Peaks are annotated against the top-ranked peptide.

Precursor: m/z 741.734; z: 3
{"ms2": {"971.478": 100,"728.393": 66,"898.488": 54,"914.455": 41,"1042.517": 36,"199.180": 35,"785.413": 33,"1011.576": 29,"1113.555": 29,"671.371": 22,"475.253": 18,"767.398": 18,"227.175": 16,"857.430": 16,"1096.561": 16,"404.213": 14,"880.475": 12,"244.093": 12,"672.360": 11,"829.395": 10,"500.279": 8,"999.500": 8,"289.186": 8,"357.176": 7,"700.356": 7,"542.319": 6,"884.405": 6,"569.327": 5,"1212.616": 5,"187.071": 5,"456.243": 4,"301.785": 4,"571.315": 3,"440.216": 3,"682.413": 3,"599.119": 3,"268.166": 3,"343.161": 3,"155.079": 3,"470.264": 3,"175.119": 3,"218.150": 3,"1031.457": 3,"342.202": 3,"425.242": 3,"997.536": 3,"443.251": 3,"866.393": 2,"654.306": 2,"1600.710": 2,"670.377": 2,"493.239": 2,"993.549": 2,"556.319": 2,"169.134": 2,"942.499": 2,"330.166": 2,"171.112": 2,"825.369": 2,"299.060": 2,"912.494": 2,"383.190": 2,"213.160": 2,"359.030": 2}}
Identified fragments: 218.150: y2; 289.186: y3; 404.213: y4; 475.253: y5; 671.371: y7; 728.393: y8; 857.430: y9; 914.455: y10; 971.478: y11; 1042.517: y12; 1113.555: y13; 1212.616: y14; 227.175: b2; 342.202: b3; 470.264: b5; 569.327: b6; 785.413: b8; 898.488: b9; 1011.576: b10; 767.398: b8-H2O; 880.475: b9-H2O; 993.549: b10-H2O; 199.180: a2; 171.112: internal-AV; 187.071: internal-GE; 213.160: internal-LV; 244.093: internal-DGA; 268.166: internal-PVA; 330.166: internal-SEL; 343.161: internal-DGAV; 357.176: internal-IDGA; 383.190: internal-EGPV; 443.251: internal-SELL
Proposed sequence: IIDGAVSELLVAAGGEGPVADAAK
Estimated confidence: high
PTMs: none
Formula: C97H163N25O34
Theoretical neutral mass: 2222.1794 Da
Matched intensity: 82%
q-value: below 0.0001
Measured neutral mass: 2222.180 Da

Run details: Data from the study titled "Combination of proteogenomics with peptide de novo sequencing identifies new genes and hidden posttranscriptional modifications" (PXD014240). Taxonomy: Sordaria macrospora. The sample: strain: R19027 (wild type); genotype: wild type; genome: PRJNA391581; material: mycelium; time: 7 days; medium: BMM liquid medium; method: trypsin digestion, pH 8. The digest was prepared with trypsin.